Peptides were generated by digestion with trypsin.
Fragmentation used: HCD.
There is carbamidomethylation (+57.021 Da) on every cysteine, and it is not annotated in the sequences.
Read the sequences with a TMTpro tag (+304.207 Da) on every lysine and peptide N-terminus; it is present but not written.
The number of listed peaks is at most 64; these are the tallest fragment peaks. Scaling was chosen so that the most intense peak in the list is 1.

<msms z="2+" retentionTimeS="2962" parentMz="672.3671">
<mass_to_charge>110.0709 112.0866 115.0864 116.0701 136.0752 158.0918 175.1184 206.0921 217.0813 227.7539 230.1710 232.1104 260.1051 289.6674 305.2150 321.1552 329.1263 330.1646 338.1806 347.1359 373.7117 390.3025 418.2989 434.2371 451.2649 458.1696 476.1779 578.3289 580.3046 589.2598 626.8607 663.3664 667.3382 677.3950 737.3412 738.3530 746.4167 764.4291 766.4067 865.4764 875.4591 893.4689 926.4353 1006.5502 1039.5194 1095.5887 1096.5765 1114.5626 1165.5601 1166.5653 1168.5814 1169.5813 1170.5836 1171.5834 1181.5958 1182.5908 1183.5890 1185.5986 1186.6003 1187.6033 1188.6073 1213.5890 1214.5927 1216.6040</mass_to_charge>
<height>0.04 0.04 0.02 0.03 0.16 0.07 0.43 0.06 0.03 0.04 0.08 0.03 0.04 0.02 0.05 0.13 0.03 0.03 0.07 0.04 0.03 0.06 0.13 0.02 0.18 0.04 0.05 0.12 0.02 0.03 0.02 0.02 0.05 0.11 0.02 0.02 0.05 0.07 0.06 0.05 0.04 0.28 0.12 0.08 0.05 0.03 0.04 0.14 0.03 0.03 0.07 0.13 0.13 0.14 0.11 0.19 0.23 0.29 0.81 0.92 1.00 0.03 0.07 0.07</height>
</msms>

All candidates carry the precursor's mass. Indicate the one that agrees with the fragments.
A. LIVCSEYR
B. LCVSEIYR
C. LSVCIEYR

(B)
Number of matched b and y ions: 5 for A, 13 for B and 7 for C.

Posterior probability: 99%
Peak assignments:
  175.12 y1 +R
  338.18 y2 +Y
  451.26 y3 +I
  580.30 y4 +E
  667.34 y5 +S
  766.41 y6 +V
  926.44 y7 +C
  418.30 b1 +L
  578.33 b2 +C
  677.40 b3 +V
  764.43 b4 +S
  893.47 b5 +E
  1006.55 b6 +I
  158.09 y1-17
  321.16 y2-17
  434.24 y3-17
  746.42 b4-18
  875.46 b5-18
  390.30 a1
  865.48 a5
  663.37 prec-18(2+)
  329.13 internal-CVS-18
  330.16 internal-SEI
  347.14 internal-CVS
  476.18 internal-CVSE
  112.09 Imm-R-17
  136.08 Imm-Y
  305.22 cleaved tag